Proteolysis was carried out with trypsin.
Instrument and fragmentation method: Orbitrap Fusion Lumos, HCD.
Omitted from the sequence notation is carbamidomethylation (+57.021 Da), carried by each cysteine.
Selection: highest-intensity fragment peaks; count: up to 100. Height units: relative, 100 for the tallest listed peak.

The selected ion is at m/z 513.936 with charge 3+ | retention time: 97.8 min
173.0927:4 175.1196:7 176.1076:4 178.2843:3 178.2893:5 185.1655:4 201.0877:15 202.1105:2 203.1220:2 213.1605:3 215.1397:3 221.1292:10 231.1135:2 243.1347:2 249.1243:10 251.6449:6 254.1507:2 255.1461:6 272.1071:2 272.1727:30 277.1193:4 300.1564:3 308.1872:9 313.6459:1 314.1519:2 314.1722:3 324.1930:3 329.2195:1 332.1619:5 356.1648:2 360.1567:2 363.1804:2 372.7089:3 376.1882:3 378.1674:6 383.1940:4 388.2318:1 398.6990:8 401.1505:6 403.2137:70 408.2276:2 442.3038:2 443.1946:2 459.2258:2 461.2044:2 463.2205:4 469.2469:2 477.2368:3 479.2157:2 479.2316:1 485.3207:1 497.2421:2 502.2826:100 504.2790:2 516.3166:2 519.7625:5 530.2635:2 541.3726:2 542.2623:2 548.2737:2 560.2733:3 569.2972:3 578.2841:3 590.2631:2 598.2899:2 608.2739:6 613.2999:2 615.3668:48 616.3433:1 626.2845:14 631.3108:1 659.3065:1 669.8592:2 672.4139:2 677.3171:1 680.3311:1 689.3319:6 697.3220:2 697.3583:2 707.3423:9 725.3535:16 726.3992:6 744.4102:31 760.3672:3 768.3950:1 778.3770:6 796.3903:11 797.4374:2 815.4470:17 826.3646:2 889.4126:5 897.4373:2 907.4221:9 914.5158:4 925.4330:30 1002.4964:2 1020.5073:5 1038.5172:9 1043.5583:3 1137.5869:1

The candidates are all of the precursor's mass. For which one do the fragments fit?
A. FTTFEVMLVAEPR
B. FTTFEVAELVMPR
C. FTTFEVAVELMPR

Candidate B.

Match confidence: 0.99
Annotated peaks:
173.09  int AE-CO
175.12  y1+
185.17  int LV-CO
201.09  int AE
202.11  y3++
213.16  int LV
221.13  a2+
231.11  b2-H2O+
243.13  y4-NH3++
249.12  b2+
251.64  y4++
255.15  y2-NH3+
272.17  y2+
277.12  int FE
300.16  int EVA
308.19  y5++
314.17  int AEL
332.16  b3-H2O+
360.16  int TFE-H2O
372.71  y6++
376.19  int FEV
378.17  int TFE
403.21  y3+
408.23  y7++
469.25  a4+
477.24  int TFEV
479.22  int TTFE
479.23  b4-H2O+
497.24  b4+
502.28  y4+
598.29  a5+
608.27  b5-H2O+
615.37  y5+
626.28  b5+
697.36  a6+
707.34  b6-H2O+
725.35  b6+
726.40  y6-H2O+
744.41  y6+
768.40  a7+
778.38  b7-H2O+
796.39  b7+
797.44  y7-H2O+
815.45  y7+
897.44  a8+
907.42  b8-H2O+
914.52  y8+
925.43  b8+
1020.51  b9-H2O+
1038.52  b9+
1043.56  y9+
1137.59  b10+